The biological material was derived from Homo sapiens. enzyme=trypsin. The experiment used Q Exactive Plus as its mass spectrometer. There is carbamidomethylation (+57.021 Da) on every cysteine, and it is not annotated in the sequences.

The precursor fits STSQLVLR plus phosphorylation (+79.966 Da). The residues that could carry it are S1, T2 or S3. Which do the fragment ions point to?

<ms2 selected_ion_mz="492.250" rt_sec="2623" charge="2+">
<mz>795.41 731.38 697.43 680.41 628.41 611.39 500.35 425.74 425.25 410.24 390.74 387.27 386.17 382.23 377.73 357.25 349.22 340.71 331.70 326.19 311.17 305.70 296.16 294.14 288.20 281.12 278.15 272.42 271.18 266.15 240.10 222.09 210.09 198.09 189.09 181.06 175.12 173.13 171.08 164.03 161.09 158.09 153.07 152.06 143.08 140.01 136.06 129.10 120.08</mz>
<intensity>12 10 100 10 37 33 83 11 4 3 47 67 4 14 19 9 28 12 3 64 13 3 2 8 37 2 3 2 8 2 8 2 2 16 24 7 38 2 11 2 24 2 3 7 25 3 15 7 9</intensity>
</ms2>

The site turns out to be S3: STS[Phospho]QLVLR. ion(s): b2 at 189.09 and y6 at 795.41 | fits: S3 | does not fit: T2. The evidence from b2 at 189.09 and y6 at 795.41 fits S3 and not S1.

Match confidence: 99%
Peak assignments: {"697.43": "y6-H3PO4", "500.35": "y4", "387.27": "y3", "175.12": "y1", "288.20": "y2", "628.41": "y5", "611.39": "y5-NH3", "349.22": "y6-H3PO4^2", "189.09": "b2", "161.09": "a2", "795.41": "y6", "171.08": "b2-H2O", "271.18": "y2-NH3", "386.17": "b4-H3PO4", "158.09": "y1-NH3"}